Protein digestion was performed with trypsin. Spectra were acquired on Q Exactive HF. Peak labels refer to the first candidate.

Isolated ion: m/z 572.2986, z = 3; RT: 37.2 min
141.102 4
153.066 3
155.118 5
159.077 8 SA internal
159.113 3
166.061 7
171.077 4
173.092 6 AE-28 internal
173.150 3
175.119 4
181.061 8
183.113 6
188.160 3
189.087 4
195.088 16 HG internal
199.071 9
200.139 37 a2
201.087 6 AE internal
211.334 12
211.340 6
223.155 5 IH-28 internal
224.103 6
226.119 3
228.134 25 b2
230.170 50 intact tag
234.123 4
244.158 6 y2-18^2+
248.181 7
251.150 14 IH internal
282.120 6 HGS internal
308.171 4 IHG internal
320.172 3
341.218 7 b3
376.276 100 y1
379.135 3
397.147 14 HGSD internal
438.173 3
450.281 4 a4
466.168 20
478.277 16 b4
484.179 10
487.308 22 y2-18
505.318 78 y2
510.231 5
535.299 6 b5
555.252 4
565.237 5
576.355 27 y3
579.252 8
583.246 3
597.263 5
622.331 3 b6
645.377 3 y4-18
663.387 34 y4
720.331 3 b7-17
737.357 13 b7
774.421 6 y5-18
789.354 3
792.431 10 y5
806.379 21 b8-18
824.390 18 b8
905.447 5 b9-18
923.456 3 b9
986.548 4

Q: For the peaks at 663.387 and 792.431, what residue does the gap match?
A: Gap: 129.044 | Match: glutamate (E) | Residue mass: 129.043

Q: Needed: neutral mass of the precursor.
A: M = (m/z − 1.00728) × 3 = 1713.874 Da.

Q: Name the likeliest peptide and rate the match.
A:
- NIIHGSDSVESAEK(tmt)	99%

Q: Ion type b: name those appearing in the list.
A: b2, b3, b4, b5, b6, b7, b8 and b9.

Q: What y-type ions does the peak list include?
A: y1, y2, y3, y4 and y5.

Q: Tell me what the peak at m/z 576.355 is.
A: m/z 576.355 is labelled y3, which refers to the last 3 residues (AEK), charge 1+.

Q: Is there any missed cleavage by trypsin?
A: There are none.